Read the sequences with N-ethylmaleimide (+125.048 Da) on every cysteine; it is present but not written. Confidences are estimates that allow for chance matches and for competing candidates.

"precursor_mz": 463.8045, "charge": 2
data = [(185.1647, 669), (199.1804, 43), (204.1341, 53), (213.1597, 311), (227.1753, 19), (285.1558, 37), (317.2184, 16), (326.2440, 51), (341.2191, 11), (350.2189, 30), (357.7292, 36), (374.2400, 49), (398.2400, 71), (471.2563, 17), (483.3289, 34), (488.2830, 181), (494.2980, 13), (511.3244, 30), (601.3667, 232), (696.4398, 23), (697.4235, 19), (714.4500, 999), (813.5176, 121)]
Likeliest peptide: LVLINGIGK
Match probability: 0.99
Alternatives: -
Modifications: none
Molecular formula: C43H79N11O11
Calculated monoisotopic mass: 925.5961 Da
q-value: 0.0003
Neutral mass: 925.594 Da
Residues whose order the peaks leave open: G8-K9
Ions assigned: 714.4500 = y7+, 185.1647 = a2+, 213.1597 = b2+, 601.3667 = y6+, 488.2830 = y5+, 813.5176 = y8+, 398.2400 = internal LING, 204.1341 = y2+, 326.2440 = b3+, 374.2400 = y4+, 199.1804 = internal LI-CO, 285.1558 = internal ING, 357.7292 = y7++, 697.4235 = y7-NH3+, 227.1753 = internal LI, 471.2563 = y5-NH3+, 317.2184 = y3+, 341.2191 = internal LIN

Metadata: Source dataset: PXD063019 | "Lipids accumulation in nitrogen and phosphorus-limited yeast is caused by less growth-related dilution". Organisms in this study: Yarrowia lipolytica and Rhodotorula toruloides. The sample: strain: IFO0880; material: cells; method: label-free data-dependent acquisition, Orbitrap Fusion Lumos. Enzyme used for proteolysis: trypsin. Fragmentation: HCD.